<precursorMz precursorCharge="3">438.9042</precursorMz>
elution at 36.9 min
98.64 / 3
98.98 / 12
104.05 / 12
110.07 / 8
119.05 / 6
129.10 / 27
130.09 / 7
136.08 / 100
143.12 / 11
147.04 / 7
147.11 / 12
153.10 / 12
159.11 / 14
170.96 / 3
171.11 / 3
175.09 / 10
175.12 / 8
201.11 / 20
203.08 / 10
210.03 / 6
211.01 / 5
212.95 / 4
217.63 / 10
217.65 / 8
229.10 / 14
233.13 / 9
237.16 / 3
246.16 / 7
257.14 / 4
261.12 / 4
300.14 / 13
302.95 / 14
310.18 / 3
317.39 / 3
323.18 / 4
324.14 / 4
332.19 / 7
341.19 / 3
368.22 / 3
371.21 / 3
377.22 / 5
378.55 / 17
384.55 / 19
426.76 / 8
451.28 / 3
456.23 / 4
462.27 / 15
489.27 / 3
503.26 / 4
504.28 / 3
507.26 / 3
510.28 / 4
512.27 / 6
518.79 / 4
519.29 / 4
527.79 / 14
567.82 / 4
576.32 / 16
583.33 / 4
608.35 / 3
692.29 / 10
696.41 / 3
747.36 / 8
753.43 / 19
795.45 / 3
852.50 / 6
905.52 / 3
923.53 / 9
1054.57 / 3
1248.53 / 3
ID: YPMAVGLNKGHK
Confidence: very strong
Mods: none | Formula: C59H95N17O15S | Theoretical neutral mass: 1313.6914 Da | Mass error: -0.5 ppm | Matched intensity: 64% | Bond coverage: 9 of 11 | Protein: Large ribosomal subunit protein eL36 (RPL36, Q9Y3U8) | Observed mass: 1313.691 Da
Annotated peaks: 147.11 (y1), 341.19 (y3), 583.33 (y5), 696.41 (y6), 753.43 (y7), 377.22 (y7²⁺), 852.50 (y8), 426.76 (y8²⁺), 923.53 (y9), 462.27 (y9²⁺), 1054.57 (y10), 527.79 (y10²⁺), 576.32 (y11²⁺), 384.55 (y11³⁺), 261.12 (b2), 129.10 (y1-H2O), 130.09 (y1-NH3), 323.18 (y3-H2O), 519.29 (y10-NH3²⁺), 507.26 (b10-H2O²⁺), 233.13 (a2), 143.12 (AV-CO internal), 171.11 (AV internal), 175.09 (MA-CO internal), 201.11 (PM-CO internal), 203.08 (MA internal), 229.10 (PM internal), 300.14 (PMA internal), 456.23 (PMAVG internal), 104.05 (imm M), 110.07 (imm H), 136.08 (imm Y)

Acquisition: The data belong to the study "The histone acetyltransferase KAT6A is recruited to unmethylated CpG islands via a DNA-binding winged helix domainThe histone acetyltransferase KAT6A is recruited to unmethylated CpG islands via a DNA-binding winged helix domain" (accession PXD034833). Material from Homo sapiens was analysed. The sample: strain: HEK293; material: cells; extract: FLAG immunoprecipitation. Protein digestion was performed with trypsin. Acquired on Q Exactive HF with HCD.